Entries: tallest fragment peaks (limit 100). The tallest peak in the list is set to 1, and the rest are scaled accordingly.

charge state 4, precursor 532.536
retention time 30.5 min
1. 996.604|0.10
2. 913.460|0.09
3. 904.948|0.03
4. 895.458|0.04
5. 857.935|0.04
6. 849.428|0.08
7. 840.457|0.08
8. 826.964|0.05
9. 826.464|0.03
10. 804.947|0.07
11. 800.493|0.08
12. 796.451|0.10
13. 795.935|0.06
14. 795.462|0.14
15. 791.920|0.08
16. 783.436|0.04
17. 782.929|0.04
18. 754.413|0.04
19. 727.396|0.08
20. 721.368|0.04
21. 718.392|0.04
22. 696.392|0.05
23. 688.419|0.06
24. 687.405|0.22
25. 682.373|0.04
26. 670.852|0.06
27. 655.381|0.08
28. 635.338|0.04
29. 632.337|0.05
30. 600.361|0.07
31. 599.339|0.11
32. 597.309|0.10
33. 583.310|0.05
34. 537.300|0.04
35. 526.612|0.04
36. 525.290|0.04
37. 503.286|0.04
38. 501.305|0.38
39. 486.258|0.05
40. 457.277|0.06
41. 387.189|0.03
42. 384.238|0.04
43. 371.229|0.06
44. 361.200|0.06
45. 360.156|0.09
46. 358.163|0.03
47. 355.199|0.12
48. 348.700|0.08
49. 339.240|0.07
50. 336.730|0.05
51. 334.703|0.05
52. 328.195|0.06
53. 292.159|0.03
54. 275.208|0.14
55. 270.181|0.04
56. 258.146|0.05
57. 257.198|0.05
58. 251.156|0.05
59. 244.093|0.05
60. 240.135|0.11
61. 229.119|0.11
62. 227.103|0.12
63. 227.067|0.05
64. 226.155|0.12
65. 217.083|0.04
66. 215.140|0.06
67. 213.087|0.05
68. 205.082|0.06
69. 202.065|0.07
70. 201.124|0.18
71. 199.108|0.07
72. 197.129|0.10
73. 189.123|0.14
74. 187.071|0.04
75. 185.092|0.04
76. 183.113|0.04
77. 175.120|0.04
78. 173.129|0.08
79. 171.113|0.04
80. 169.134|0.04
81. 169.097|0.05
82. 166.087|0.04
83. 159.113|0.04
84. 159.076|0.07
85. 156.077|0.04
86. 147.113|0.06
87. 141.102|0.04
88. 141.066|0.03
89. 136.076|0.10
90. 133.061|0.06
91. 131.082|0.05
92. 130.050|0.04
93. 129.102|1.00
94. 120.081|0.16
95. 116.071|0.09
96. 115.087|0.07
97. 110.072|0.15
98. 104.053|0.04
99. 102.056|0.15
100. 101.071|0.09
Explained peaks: 189.123 [y2 +VA], 257.198 [b2 +KK], 129.102 [b2^2], 457.277 [b4 +AE], 655.381 [b6 +PT], 328.195 [b6^2], 670.852 [b13^2], 727.396 [b14^2 +L], 791.920 [b15^2 +E], 849.428 [b16^2 +D], 913.460 [b17^2 +Q], 171.113 [y2-H2O], 537.300 [b5-NH3], 718.392 [b14-H2O^2], 904.948 [b17-NH3^2], 240.135 [GSL-H2O internal], 258.146 [GSL internal], 358.163 [LED internal], 387.189 [GSLE internal], 101.071 [immonium Q], 102.056 [immonium E], 104.053 [immonium M]
Rank 1: KKAEPTPGKMQGSLEDQIVA (confidence 0.90)
Molecular formula: C91H155N25O31S
Cleavages seen: 9 of 19
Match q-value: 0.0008
Precursor neutral mass: 2126.115 Da

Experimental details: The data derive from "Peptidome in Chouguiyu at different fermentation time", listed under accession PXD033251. The sample analysed here came from Siniperca chuatsi. Sample conditions: material: fermented fish (Chouguiyu); treatment: spontaneous fermentation; time: 8 days fermentation; extract: peptide extract (0.01 M HCl, ethanol deproteinised). No protease step here; the peptides were measured undigested. Recorded with HCD fragmentation (instrument: Q Exactive HF).